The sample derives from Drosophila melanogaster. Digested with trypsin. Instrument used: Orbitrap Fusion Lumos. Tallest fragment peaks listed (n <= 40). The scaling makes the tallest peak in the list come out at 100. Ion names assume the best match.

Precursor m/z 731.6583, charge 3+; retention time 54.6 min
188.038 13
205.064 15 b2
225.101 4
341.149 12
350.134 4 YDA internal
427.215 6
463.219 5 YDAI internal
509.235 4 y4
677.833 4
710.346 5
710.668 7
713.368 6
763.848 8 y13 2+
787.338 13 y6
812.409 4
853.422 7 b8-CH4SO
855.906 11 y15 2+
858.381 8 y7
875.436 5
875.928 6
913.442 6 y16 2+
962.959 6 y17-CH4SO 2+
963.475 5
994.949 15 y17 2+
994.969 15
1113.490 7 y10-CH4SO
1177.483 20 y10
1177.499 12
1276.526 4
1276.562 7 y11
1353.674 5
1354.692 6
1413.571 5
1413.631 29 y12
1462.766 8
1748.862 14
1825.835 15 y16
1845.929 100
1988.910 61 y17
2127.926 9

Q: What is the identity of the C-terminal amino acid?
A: Lysine (K)

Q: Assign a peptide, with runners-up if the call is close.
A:
* GM[+15.9949]YDAIIHVGDFAYDM[+15.9949]NTK - 99%

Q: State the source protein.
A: Purple acid phosphatase (Dmel\CG1637, X2JB52), residues 178 to 196.

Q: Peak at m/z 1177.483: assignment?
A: m/z 1177.483 corresponds to y10, i.e. the last 10 residues (GDFAYDMNTK), charge 1+.

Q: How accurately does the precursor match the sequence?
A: The calculated m/z is 731.6591, so the error is -1.1 ppm.

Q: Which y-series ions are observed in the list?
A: y4, y6, y7, y10, y11, y12, y13, y15, y16 and y17.